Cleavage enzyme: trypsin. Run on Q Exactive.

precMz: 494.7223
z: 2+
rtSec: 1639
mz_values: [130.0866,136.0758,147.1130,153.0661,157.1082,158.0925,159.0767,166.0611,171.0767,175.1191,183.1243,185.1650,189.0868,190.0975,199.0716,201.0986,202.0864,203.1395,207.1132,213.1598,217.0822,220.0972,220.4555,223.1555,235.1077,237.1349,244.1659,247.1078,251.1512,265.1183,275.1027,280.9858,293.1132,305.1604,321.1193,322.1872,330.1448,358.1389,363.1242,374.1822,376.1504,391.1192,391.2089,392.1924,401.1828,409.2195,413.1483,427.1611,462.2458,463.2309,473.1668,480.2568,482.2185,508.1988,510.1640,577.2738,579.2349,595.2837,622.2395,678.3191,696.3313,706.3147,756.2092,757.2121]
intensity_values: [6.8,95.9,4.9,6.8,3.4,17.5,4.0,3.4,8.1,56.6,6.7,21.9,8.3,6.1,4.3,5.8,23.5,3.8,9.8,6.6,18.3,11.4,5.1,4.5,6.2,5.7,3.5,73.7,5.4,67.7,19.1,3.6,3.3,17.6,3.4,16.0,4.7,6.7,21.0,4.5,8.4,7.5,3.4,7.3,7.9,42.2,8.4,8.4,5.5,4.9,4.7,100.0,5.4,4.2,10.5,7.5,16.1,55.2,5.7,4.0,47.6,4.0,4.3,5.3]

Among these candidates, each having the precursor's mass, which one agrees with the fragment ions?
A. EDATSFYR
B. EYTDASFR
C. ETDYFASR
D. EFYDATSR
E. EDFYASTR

B; EYTDASFR.

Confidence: 99%
Annotation: 136.0758 (imm(Y)) | 157.1082 (y1-H2O) | 158.0925 (y1-NH3) | 159.0767 (int. AS) | 175.1191 (y1) | 189.0868 (int. TD-CO) | 199.0716 (int. TD-H2O) | 207.1132 (int. SF-CO) | 217.0822 (int. TD) | 235.1077 (int. SF) | 265.1183 (a2) | 275.1027 (b2-H2O) | 293.1132 (b2) | 305.1604 (y2-NH3) | 322.1872 (y2) | 376.1504 (b3-H2O) | 391.2089 (y3-H2O) | 392.1924 (y3-NH3) | 409.2195 (y3) | 462.2458 (y4-H2O) | 463.2309 (y4-NH3) | 480.2568 (y4) | 577.2738 (y5-H2O) | 595.2837 (y5) | 678.3191 (y6-H2O) | 696.3313 (y6)